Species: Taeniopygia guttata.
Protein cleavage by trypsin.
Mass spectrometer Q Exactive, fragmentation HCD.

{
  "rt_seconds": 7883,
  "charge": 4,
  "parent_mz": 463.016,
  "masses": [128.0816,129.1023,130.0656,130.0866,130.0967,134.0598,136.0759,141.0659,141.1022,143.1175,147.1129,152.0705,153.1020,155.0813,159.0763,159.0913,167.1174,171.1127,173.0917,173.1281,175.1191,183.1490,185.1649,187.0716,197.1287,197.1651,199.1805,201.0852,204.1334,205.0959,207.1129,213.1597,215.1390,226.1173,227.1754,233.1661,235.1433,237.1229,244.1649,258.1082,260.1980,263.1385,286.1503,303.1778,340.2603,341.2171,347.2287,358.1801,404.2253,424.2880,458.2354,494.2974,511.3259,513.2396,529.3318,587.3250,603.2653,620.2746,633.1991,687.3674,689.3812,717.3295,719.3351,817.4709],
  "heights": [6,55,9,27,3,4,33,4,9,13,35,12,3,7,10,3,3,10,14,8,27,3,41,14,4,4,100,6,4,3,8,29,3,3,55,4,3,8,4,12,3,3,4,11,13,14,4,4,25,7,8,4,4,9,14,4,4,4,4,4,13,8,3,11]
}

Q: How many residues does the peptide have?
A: 17 amino acid residues.

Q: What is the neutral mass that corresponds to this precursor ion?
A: First m/z − 1.00728, then × 4: 1848.035 Da.

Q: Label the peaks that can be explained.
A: {"y1 +K": 147.1129, "y2 +I": 260.1980, "y3 +S": 347.2287, "y6 +NLD": 689.3812, "y7 +K": 817.4709, "y9++ +AV": 494.2974, "y11++ +GE": 587.3250, "b5": 529.3318, "y1-H2O": 129.1023, "y1-NH3": 130.0866, "b4-H2O": 424.2880, "b5-H2O": 511.3259}

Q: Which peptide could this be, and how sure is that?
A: KVLTSFGEAVKNLDSIK [0.99]

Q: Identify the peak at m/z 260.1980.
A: The peak at m/z 260.1980 is assigned to y2, which represents the last 2 residues (IK), charge 1+.

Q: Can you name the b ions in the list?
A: b5.

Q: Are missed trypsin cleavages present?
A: 2 left uncut: after K1 and K11.

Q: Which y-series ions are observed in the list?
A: y1, y2, y3, y6, y7, y9 and y11.